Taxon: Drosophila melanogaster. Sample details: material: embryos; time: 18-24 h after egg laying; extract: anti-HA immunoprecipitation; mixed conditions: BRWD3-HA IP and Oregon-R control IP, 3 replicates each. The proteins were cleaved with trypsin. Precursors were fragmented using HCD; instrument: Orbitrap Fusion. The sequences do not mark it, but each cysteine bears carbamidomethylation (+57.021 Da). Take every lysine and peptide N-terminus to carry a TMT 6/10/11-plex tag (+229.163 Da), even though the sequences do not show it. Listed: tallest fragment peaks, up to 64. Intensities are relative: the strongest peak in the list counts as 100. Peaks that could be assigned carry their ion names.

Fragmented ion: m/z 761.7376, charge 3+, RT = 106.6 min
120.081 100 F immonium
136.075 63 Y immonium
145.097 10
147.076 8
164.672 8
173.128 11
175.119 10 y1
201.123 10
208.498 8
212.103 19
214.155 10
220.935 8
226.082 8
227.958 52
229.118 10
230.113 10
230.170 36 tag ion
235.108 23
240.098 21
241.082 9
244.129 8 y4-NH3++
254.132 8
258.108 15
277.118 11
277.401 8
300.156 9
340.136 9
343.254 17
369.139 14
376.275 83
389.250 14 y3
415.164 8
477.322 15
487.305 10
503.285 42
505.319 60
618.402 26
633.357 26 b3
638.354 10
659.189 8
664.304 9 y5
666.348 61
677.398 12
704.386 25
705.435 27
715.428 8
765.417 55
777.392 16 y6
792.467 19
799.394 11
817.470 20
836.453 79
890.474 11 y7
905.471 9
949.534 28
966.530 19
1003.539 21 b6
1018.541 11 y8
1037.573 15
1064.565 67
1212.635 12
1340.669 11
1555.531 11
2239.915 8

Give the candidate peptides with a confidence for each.
QFQIQEYVQILCDTLR
Posterior probability: 99%

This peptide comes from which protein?
Solute carrier family 12 member 9 (Dmel\CG10413, Q9VJ75), residues 699 to 714.

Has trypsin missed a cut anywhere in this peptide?
No.

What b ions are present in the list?
b3 and b6.

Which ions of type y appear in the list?
y1, y3, y5, y6, y7 and y8.